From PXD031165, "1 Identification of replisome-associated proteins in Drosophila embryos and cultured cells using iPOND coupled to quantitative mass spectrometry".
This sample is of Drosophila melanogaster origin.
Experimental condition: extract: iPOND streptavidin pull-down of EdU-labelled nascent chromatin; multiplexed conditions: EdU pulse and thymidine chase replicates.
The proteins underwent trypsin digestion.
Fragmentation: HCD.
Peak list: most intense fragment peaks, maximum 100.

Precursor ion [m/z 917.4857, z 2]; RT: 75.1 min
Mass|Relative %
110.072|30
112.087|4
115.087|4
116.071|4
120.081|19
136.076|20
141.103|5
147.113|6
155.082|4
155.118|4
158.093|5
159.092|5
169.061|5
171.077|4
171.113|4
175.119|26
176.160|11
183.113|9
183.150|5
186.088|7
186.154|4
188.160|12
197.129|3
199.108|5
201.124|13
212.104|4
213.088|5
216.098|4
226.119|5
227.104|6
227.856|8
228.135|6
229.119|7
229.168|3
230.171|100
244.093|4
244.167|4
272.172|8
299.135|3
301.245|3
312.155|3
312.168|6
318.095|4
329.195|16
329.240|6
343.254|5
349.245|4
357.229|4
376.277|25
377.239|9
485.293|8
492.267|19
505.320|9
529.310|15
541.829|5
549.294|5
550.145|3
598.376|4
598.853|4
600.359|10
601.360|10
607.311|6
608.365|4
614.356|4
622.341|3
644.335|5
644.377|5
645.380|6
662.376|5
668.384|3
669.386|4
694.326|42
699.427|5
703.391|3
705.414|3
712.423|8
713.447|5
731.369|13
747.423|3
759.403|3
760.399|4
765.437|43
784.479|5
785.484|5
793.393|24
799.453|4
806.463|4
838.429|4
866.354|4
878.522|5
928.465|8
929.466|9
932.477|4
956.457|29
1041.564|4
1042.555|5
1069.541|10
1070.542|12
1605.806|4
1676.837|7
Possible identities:
  (+229.16)-FDSDVYLPYEK(+229.16) - confident
Modified residues: a TMT 6/10/11-plex tag on the N-terminus and a TMT 6/10/11-plex tag on K11
Formula: C81[13C]8H130N14[15N]2O25
Theoretical neutral mass: 1832.9602 Da
Share of listed intensity explained: 45%
Backbone bonds with an ion: 9 of 10
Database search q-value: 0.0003
Organism: Drosophila melanogaster
Residues the ladder does not order: S3-D4
Fragment matches: 230.171 = intact tag, 765.437 = y4, 694.326 = b4, 956.457 = b6, 376.277 = y1, 793.393 = b5, 136.076 = Imm-Y, 492.267 = b2, 120.081 = Imm-F, 1070.542 = b7 isotope, 1069.541 = b7, 505.320 = y2, 377.239 = b1, 929.466 = a6 isotope, 928.465 = a6, 878.522 = y5, 318.095 = internal DSD, 349.245 = a1, 668.384 = y3, 747.423 = y4-H2O